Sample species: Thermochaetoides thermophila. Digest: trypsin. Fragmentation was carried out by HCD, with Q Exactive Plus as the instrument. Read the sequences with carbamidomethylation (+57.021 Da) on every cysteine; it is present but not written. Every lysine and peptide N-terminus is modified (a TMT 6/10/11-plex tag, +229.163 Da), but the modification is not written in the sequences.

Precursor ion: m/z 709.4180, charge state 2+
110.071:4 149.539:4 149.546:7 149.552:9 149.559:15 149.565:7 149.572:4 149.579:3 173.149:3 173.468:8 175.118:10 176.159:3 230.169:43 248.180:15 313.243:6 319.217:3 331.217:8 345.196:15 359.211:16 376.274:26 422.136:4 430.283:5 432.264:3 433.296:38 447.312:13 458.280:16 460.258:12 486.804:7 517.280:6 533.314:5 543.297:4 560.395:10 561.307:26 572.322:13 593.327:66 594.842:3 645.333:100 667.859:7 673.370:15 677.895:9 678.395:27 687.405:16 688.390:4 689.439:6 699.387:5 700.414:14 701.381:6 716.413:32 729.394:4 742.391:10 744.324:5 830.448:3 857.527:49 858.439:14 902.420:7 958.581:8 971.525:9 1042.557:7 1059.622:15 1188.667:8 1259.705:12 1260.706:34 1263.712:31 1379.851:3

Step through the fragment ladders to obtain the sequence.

The precursor has m/z 709.4180 and charge 2+, which gives a neutral mass of 1416.821 Da.

y series, C-terminal residue first, counted from water plus a proton (19.018):
y1 376.274: +357.256 = K(+229.16)
y2 447.312: +71.038 = A
y3 560.395: +113.083 = L/I
y4 689.439: +129.044 = E
y6 857.527: +168.088 = possibly A + P (order not shown)
y7 958.581: +101.054 = T
y8 1059.622: +101.041 = T
The last y ion falls 358.21 short of MH+, which corresponds to E with the terminal +229.16

b series read N-terminus first; origin at a proton (1.007):
b1 359.211: +358.204 = E with the terminal +229.16
b2 460.258: +101.047 = T
b3 561.307: +101.049 = T
b5 729.394: +168.087 = possibly A + P (order not shown)
b6 858.439: +129.045 = E
b7 971.525: +113.086 = L/I
b8 1042.557: +71.032 = A
What remains between the final b ion and the whole peptide (MH+, less water)? 357.26 = K(+229.16)

What the steps support is ETT<168.087>ELAK; they leave the rest open. L stands for leucine or isoleucine, which have the same mass.

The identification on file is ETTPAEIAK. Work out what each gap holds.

- PA: calculated 168.090, observed 168.087
The peptide's calculated mass is 1416.823 Da.

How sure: 99%
Assignments:
m/z 230.169: intact tag
m/z 331.217: a1
m/z 359.211: b1
m/z 376.274: y1
m/z 430.283: y2-NH3
m/z 432.264: a2
m/z 447.312: y2
m/z 460.258: b2
m/z 533.314: a3
m/z 543.297: b3-H2O
m/z 560.395: y3
m/z 561.307: b3
m/z 689.439: y4
m/z 700.414: prec-H2O++
m/z 729.394: b5
m/z 830.448: a6
m/z 857.527: y6
m/z 858.439: b6
m/z 958.581: y7
m/z 971.525: b7
m/z 1042.557: b8
m/z 1059.622: y8